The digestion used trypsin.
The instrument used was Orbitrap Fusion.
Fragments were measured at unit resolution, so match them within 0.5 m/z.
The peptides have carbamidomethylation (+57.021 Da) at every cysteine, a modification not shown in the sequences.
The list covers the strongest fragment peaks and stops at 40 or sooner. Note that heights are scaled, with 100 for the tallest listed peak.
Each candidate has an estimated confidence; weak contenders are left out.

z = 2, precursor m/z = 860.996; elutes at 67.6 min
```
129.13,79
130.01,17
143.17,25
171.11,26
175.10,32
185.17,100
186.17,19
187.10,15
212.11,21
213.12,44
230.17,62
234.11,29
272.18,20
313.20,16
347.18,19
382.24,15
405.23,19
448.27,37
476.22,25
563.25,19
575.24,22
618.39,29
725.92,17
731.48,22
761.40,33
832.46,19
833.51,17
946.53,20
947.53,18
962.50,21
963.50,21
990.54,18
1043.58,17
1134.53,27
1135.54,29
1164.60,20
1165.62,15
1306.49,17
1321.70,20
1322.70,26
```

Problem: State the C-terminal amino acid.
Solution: K, lysine.

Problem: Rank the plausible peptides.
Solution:
  AVTKYDVNVIGITLSK - 99%

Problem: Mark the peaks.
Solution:
129.13  y1-H2O
448.27  y4
234.11  y2
618.39  y6
171.11  b2
143.17  a2
731.48  y7
962.50  a9
1321.70  y12
272.18  b3
347.18  y3
563.25  b5
990.54  b9
1043.58  y10
725.92  y13++
382.24  b4-H2O

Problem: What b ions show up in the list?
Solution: b2, b3, b5 and b9.

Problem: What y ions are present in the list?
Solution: y2, y3, y4, y6, y7, y10, y12 and y13.

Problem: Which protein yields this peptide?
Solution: Methoxy mycolic acid synthase 1 (MSMEG_0913, A0QQX8), residues 85 to 100.

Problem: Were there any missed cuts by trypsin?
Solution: 1 in total, after K4.